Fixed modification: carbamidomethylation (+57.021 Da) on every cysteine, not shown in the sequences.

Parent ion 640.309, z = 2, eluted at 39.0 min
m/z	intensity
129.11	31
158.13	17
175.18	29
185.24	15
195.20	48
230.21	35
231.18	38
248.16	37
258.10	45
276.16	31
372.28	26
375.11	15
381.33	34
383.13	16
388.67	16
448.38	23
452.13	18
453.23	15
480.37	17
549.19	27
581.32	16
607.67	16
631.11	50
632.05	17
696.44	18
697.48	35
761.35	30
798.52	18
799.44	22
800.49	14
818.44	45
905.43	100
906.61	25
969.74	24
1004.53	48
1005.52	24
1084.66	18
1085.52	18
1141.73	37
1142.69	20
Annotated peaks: y1 (175.18); y4 (448.38); y5 (549.19); y7 (761.35); y7++ (381.33); y8 (818.44); y9 (905.43); y10 (1004.53); b2 (276.16); b3 (375.11); y1-NH3 (158.13); y7-H2O++ (372.28); b2-H2O (258.10); a2 (248.16); prec-H2O++ (631.11); y9 M+1 (906.61); y10 M+1 (1005.52)
Best candidate: QFVSGPDTAMAR, 99%
Mods: none | Monoisotopic mass: 1278.6027 Da | Matched intensity: 54% | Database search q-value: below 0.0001 | Protein: Peptidase M20 domain-containing protein 2 (MSMEG_1679, A0QT17) | Protein positions: 300-311 | Precursor neutral mass: 1278.603 Da | Order taken from the database: Q1-F2, P6-D7, A9-A11

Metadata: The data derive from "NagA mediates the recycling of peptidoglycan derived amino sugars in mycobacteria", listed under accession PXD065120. The sample is from Mycolicibacterium smegmatis. Sample details: material: whole cells; medium: Middlebrook 7H9; time: mid-exponential phase (OD600 0.8); genotype: nagA deletion mutant. Protease: trypsin. Run on Orbitrap Fusion. Fragment tolerance: 0.5 m/z.